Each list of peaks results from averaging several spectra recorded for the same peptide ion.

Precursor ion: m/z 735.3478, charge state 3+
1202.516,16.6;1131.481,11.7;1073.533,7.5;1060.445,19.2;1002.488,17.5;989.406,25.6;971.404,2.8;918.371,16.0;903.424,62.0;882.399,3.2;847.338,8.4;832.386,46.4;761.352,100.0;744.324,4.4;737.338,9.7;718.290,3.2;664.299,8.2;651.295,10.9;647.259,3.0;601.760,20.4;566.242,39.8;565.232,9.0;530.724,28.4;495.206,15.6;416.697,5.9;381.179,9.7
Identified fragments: y4 (565.232) | y5 +V (664.299) | y6 +P (761.352) | y6(2+) (381.179) | y7 +A (832.386) | y7(2+) (416.697) | y8 +A (903.424) | y9 +V (1002.488) | y10 +A (1073.533) | b7 (718.290) | b8 +E (847.338) | b9 +A (918.371) | b10 +A (989.406) | b11 +A (1060.445) | b12 +A (1131.481) | b13 +A (1202.516) | y6-NH3 (744.324) | b10-H2O (971.404) | int(PSFGEE) (647.259)
Call: APSFGEEEAAAAAVAAPVC[Carbamidomethyl]TER (99%)
Modified residues: carbamidomethylation on C19 | Chemical formula: C93H146N26O34S | Calculated mass: 2203.0215 Da | Intensity explained: 75% | Bonds covered: 12 of 21 | Order taken from the database: A1-E7, C19-R22

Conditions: The sample was taken from Zea mays. Peptides were fragmented with CID.